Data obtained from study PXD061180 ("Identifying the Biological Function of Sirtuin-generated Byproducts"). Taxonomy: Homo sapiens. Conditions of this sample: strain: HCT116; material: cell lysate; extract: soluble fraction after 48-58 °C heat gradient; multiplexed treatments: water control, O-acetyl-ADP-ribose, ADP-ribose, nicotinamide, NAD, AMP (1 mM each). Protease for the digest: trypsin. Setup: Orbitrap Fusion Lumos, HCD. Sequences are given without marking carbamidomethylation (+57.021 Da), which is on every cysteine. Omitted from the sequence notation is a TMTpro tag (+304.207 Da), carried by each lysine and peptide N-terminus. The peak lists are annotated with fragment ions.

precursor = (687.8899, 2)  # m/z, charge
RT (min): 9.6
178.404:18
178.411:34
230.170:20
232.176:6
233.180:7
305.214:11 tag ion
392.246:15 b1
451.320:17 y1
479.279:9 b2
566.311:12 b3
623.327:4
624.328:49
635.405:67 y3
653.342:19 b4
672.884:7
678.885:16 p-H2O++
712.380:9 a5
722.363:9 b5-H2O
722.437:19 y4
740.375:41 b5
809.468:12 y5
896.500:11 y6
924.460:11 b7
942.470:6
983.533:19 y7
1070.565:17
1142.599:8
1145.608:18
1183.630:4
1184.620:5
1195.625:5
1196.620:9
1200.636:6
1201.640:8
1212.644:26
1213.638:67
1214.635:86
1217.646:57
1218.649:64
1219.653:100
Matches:
  SSSSSPSK	99%
PTMs: only the fixed ones | Monoisotopic mass: 1373.7648 Da | Bond coverage: 6 of 7 | Observed mass: 1373.765 Da | Specificity: one end was not made by the enzyme